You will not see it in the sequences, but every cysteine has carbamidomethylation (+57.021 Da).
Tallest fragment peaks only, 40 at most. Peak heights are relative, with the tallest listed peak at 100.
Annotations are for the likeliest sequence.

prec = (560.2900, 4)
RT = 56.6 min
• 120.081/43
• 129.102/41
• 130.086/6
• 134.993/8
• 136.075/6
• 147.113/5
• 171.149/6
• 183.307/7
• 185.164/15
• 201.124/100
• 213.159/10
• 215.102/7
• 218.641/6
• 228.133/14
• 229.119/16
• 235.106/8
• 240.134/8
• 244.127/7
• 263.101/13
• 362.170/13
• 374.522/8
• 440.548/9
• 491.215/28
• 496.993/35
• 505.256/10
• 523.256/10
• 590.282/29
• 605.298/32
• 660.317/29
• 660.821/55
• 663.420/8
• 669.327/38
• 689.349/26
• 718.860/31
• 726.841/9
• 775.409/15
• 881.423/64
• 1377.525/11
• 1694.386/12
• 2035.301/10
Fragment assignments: 147.113 y1; 523.256 y4; 881.423 y7; 505.256 y8^2+; 605.298 y10^2+; 669.327 y11^2+; 718.860 y12^2+; 775.409 y13^2+; 229.119 b2; 491.215 b4; 590.282 b5; 689.349 b6; 129.102 y1-18; 130.086 y1-17; 244.127 y2-18; 660.317 y11-18^2+; 660.821 y11-17^2+; 201.124 a2; 185.164 int. VI-28; 213.159 int. VI; 215.102 int. DV; 228.133 int. VQ; 235.106 int. FD-28; 263.101 int. FD; 362.170 int. FDV; 120.081 immonium F
Top candidate: DLFDVVIVQAEKPNFFNDK
Confidence: 0.99
Monoisotopic mass: 2237.1368 Da
Precursor mass error: -2.7 ppm
Intensity explained: 82%
Bond coverage: 11 of 18
Protein match: 5'-nucleotidase domain-containing protein 3 (NT5DC3, Q86UY8)
Residues: 320-338
Taxon: Homo sapiens
Precursor neutral mass: 2237.131 Da

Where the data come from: The sample was sourced from Homo sapiens. Digestion enzyme: trypsin. Fragmented using HCD.